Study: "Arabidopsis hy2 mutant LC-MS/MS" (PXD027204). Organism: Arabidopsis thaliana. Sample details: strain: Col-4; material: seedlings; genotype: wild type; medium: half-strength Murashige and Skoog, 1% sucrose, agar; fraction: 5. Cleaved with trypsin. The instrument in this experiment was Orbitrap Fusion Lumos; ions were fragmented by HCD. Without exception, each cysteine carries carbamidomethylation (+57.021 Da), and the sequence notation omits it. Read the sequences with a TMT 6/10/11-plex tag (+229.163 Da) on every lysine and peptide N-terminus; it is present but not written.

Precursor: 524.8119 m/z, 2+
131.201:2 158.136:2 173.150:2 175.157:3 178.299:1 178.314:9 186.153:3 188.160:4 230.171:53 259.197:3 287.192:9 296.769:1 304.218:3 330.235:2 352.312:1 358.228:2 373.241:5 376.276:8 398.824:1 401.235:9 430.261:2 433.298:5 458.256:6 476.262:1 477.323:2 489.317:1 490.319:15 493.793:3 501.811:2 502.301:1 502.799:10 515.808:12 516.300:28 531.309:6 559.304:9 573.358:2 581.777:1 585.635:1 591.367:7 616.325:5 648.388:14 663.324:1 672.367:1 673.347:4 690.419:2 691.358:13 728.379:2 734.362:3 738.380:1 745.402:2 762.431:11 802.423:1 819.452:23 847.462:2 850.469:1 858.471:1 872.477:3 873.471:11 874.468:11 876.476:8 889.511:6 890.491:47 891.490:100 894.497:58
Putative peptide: GNGTGGK (near certain, 99%)
Mods: only the fixed ones | Elemental formula: C38[13C]8H79N11[15N]2O14 | Share of listed intensity explained: 37% | Bond coverage: 6 of 6 | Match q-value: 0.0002 | Taxon: Arabidopsis thaliana | Observed mass: 1047.609 Da | Residues whose order the peaks leave open: none
Peak assignments:
230.171,whole tag
516.300,p-NH3 2+
490.319,y3
648.388,y5
515.808,p-H2O 2+
762.431,y6
287.192,b1
559.304,b4
401.235,b2
376.276,y1
591.367,y4
458.256,b3
531.309,a4
433.298,y2
616.325,b5
373.241,a2
673.347,b6
259.197,a1
745.402,y6-NH3
573.358,y4-H2O
430.261,a3